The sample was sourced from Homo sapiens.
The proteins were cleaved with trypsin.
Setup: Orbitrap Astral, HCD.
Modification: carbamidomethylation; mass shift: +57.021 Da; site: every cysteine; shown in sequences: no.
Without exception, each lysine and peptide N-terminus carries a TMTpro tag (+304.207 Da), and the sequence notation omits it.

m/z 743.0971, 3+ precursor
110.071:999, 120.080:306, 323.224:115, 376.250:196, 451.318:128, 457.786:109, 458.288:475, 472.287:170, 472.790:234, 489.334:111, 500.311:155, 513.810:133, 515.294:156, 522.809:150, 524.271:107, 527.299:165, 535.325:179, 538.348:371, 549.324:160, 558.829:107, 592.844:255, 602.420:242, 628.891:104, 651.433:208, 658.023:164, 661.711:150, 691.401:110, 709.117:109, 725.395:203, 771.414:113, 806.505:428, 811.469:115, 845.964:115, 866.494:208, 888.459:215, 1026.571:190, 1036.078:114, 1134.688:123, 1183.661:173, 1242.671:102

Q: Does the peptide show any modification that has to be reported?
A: No, none to report.

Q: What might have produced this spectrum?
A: {"ALLFGHTASITCLSK": "confident"}

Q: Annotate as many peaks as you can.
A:
* 451.318 = y1
* 538.348 = y2
* 651.433 = y3
* 811.469 = y4
* 1183.661 = y8
* 376.250 = b1
* 489.334 = b2
* 602.420 = b3
* 806.505 = b5
* 472.287 = b6 2+
* 522.809 = b7 2+
* 549.324 = b8-H2O 2+
* 592.844 = b9-H2O 2+
* 110.071 = immonium H
* 120.080 = immonium F

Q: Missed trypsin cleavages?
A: It has none.

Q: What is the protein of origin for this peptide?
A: WD repeat-containing protein 7 (WDR7, Q9Y4E6), residues 58 to 72.

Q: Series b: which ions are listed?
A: b1, b2, b3, b5, b6 and b7.